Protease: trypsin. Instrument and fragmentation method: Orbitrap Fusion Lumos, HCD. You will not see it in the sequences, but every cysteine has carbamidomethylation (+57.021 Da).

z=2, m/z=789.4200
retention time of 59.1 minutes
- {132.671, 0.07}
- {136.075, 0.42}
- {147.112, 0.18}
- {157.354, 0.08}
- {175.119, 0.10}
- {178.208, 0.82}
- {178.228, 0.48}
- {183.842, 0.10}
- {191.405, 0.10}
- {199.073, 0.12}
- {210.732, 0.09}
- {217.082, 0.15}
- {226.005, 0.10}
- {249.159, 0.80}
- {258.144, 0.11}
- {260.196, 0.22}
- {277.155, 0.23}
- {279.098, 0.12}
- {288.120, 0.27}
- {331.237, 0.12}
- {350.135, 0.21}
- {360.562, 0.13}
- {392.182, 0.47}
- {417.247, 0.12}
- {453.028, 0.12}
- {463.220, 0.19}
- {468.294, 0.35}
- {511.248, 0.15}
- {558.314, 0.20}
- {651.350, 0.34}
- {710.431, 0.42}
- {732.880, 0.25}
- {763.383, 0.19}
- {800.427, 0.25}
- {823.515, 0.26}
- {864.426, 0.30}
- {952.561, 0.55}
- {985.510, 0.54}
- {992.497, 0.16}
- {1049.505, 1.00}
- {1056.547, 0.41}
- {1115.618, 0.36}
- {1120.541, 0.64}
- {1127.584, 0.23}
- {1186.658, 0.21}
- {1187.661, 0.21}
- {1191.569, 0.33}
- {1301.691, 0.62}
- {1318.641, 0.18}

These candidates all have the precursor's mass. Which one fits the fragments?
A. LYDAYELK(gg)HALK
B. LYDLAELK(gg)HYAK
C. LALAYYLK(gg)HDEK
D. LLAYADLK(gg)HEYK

Candidate A, LYDAYELK(gg)HALK. The counts of b and y ions that match are 17 for A, 7 for B, 3 for C and 2 for D.

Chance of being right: 99%
Interpreted peaks: Imm-Y = 136.075 | y1 = 147.112 | a2 = 249.159 | y2 = 260.196 | b2 = 277.155 | int YD = 279.098 | y3 = 331.237 | int YDA = 350.135 | b3 = 392.182 | b4 = 463.220 | y4 = 468.294 | y8^2 = 558.314 | y10^2 = 651.350 | y5 = 710.431 | y11^2 = 732.880 | y6 = 823.515 | y7 = 952.561 | y8 = 1115.618 | y9 = 1186.658 | y9 M+1 = 1187.661 | y10 = 1301.691 | b10 = 1318.641
Probably co-isolated: GLSEAAGQTAQM(ox)LER, charge 2, m/z 789.38; its peaks: y1 = 175.119 | b3 = 258.144 | y3 = 417.247 | y7 = 864.426 | y9 = 1049.505 | y10 = 1120.541